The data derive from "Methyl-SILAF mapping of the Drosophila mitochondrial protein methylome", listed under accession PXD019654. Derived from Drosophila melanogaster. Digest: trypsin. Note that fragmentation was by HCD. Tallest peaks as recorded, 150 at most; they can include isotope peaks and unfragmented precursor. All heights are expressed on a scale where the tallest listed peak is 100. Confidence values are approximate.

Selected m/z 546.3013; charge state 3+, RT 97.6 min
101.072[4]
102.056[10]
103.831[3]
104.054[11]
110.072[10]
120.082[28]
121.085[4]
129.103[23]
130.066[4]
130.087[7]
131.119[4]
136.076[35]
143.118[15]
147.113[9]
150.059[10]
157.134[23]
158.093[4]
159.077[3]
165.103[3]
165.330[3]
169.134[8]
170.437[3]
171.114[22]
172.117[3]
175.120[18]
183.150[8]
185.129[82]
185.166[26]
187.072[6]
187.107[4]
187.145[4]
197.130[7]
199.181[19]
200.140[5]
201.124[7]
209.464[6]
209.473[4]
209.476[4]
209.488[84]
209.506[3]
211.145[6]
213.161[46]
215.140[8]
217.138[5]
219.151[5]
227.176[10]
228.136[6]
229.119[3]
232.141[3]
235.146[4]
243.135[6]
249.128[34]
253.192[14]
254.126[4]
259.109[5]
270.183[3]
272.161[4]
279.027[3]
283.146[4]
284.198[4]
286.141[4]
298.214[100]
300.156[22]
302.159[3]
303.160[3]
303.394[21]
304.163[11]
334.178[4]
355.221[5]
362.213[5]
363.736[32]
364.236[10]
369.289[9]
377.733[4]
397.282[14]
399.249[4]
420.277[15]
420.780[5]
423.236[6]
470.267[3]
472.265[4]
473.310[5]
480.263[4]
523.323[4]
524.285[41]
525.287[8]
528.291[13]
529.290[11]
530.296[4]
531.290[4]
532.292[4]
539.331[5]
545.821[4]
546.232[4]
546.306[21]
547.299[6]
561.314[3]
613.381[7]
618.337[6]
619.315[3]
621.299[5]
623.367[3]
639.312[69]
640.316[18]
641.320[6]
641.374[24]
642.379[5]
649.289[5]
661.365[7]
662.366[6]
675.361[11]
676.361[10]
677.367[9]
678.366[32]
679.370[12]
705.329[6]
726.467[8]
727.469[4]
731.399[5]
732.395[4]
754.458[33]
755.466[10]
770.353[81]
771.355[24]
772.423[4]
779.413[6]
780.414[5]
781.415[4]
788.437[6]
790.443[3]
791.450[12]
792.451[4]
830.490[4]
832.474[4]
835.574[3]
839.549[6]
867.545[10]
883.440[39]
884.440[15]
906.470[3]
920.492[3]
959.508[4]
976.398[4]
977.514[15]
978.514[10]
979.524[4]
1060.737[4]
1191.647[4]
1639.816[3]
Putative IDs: {"NRKELLLMDTTFR": 0.99}
Elemental formula: C71H121N21O21S; Explained intensity: 31%; From protein: Pyruvate carboxylase (Pcb, Q0E9E2); Organism: Drosophila melanogaster; Order not fixed by the main ion series: N1-K3, T11-F12
Fragment annotation: 175.120 is y1 +R; 423.236 is y3 +TF; 524.285 is y4 +T; 639.312 is y5 +D; 770.353 is y6 +M; 883.440 is y7 +L; 399.249 is b3 +NRK; 528.291 is b4 +E; 641.374 is b5 +L; 754.458 is b6 +L; 377.733 is b6^2; 867.545 is b7 +L; 158.093 is y1-NH3; 621.299 is y5-H2O; 675.361 is y11-NH3^2; 254.126 is b2-NH3; 623.367 is b5-H2O; 613.381 is a5; 726.467 is a6; 839.549 is a7; 102.056 is imm. E; 104.054 is imm. M; 120.082 is imm. F; 121.085 is imm. F M+1; 525.287 is y4 M+1; 640.316 is y5 M+1; 641.320 is y5 M+2; 642.379 is b5 M+1; 727.469 is a6 M+1; 755.466 is b6 M+1; 771.355 is y6 M+1; 884.440 is y7 M+1